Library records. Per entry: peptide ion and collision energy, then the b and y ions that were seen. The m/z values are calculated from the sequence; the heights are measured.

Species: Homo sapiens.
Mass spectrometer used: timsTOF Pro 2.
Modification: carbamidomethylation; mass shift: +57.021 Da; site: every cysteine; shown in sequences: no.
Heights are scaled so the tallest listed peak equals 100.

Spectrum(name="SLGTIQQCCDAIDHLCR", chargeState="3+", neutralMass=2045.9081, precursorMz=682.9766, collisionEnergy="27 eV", mass=np.array([258.145,359.193,448.234,472.277,585.293,660.268,700.320,724.297,788.327,813.404,844.869,888.424,895.393,923.903,999.468,1163.482]), y=np.array([85.3,91.6,71.6,97.9,24.7,54.2,42.1,67.4,76.9,32.1,79.0,34.2,94.2,77.4,45.3,100.0]), ann=["b3","b4","y3","b5","y4","y10(2+)","y5","y11(2+)","y12(2+)","y6","y13(2+)","b8","y14(2+)","y15(2+)","y8","b10"])

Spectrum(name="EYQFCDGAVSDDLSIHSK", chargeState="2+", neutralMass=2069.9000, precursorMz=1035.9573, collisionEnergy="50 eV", mass=np.array([371.204,421.172,484.288,571.320,684.404,799.431,971.356,1001.490,1100.558,1228.617,1343.644]), y=np.array([35.2,100.0,84.4,66.4,71.9,37.5,49.2,57.0,68.0,73.4,37.5]), ann=["y3","b3","y4","y5","y6","y7","b8","y9","y10","y12","y13"])

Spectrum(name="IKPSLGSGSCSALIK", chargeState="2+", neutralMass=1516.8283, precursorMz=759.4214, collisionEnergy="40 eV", mass=np.array([242.186,426.271,539.355,691.381,835.434,979.488,1092.572,1179.604,1258.646,1276.657]), y=np.array([55.9,22.0,52.7,100.0,88.2,99.2,68.5,53.6,66.9,42.5]), ann=["b2","b4","b5","y6","y8","y10","y11","y12","b13","y13"])